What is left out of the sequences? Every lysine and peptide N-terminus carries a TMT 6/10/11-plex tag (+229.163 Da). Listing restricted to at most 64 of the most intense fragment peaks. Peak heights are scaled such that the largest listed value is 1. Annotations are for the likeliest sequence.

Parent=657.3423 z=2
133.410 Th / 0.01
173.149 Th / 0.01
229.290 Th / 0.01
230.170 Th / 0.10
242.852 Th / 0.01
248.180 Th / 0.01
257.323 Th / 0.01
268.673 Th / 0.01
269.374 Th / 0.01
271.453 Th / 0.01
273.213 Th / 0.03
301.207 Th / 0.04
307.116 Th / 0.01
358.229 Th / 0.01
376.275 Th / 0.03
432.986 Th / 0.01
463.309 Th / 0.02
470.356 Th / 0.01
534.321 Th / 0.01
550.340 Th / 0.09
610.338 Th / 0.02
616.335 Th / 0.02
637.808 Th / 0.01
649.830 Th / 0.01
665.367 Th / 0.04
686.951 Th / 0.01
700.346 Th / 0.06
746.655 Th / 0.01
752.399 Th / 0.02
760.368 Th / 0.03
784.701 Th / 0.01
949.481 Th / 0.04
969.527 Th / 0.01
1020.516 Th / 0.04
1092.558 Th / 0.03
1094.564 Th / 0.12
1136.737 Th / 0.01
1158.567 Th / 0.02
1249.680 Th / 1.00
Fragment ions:
  376.275 y1 +K
  463.309 y2 +S
  550.340 y3 +S
  665.367 y4 +D
  752.399 y5 +S
  301.207 b1 +A
  358.229 b2 +G
  949.481 y8-CH4SO
  700.346 b6-CH4SO
  273.213 a1
  230.170 tag ion
Peptide matches:
* AGGM[Oxidation]SDSSK [90%]
Elemental formula: C47[13C]8H94N12[15N]2O20S
Error: +0.1 ppm
Share of listed intensity explained: 24%
Protein match: Golgi-specific brefeldin A-resistance guanine nucleotide exchange factor 1 (GBF1, A0A8C0TKE6)
Protein positions: 218-226
Organism: Canis lupus
Residues whose order the peaks leave open: G3-M4

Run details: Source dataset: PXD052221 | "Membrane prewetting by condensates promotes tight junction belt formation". The biological source of the sample is Canis lupus familiaris. Sample details: strain: MDCK-II. Protein digestion was performed with trypsin. Instrument of acquisition: Orbitrap Fusion Lumos.